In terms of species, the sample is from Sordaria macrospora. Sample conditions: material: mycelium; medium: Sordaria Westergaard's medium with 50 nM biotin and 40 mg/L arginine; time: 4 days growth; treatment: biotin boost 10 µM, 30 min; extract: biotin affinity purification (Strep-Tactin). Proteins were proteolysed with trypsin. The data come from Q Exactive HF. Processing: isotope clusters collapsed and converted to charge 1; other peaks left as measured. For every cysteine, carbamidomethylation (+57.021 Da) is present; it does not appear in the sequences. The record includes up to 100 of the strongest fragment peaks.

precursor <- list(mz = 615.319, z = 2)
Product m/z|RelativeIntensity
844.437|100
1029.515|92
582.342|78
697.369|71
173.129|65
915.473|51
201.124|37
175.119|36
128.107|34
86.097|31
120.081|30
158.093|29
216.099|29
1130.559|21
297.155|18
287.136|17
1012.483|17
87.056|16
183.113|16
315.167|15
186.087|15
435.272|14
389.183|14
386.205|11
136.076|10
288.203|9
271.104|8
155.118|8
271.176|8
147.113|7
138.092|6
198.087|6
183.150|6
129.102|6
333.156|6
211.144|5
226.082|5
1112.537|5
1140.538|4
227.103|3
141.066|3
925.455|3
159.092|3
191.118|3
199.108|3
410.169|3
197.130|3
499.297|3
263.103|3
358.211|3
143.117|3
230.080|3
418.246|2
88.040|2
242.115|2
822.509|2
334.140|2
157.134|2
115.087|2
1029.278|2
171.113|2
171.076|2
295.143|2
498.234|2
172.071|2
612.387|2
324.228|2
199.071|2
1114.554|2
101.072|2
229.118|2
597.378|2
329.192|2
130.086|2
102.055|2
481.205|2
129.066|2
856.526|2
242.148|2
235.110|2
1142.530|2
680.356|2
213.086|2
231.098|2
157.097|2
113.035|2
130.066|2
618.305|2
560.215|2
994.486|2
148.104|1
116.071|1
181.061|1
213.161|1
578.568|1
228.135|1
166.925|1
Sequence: VTNAFDFFLR (confident)
Theoretical neutral mass: 1228.6241 Da
Protein match: Aspartate--tRNA ligase, cytoplasmic (SMACR_00193, A0A8S9A0Y6)
Protein positions: 496-505
Species: Sordaria macrospora
Residues whose order the peaks leave open: none
Peak identities: [(844.437, "y6+"), (1029.515, "y8+"), (582.342, "y4+"), (697.369, "y5+"), (173.129, "a2+"), (915.473, "y7+"), (201.124, "b2+"), (175.119, "y1+"), (86.097, "imm L/I"), (120.081, "imm F"), (158.093, "y1-NH3+"), (216.099, "int TN"), (1130.559, "y9+"), (297.155, "b3-H2O+"), (287.136, "int TNA"), (1012.483, "y8-NH3+"), (87.056, "imm N"), (183.113, "b2-H2O+"), (315.167, "b3+"), (186.087, "int NA"), (435.272, "y3+"), (386.205, "b4+"), (288.203, "y2+"), (271.176, "y2-NH3+"), (198.087, "int TN-H2O"), (333.156, "int NAF"), (410.169, "int FDF"), (263.103, "int FD"), (358.211, "a4+"), (418.246, "y3-NH3+"), (88.040, "imm D"), (334.140, "int AFD"), (295.143, "int FF"), (235.110, "int FD-CO")]